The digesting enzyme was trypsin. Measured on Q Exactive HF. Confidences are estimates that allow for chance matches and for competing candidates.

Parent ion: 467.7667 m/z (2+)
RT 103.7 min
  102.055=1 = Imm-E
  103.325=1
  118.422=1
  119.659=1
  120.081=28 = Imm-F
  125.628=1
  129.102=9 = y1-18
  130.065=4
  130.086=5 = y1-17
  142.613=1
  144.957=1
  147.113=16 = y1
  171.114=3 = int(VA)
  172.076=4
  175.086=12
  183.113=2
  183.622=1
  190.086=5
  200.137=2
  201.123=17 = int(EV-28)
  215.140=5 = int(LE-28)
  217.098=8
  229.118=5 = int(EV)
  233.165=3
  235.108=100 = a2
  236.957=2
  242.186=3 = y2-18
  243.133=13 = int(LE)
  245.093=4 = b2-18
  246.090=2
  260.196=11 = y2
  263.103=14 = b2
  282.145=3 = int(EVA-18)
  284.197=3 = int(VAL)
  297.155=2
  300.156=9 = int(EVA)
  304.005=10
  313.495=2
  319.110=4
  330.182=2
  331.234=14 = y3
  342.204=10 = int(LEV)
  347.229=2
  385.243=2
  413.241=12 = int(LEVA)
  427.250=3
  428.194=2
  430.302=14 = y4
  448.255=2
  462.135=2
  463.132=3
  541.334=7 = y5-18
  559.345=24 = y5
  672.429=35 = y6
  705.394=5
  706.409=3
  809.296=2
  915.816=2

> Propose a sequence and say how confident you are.
DFLEVALK (very high, 99%)

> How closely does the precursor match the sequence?
The theoretical m/z is 467.7658, which gives an error of +1.8 ppm.

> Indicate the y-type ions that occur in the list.
y1, y2, y3, y4, y5 and y6.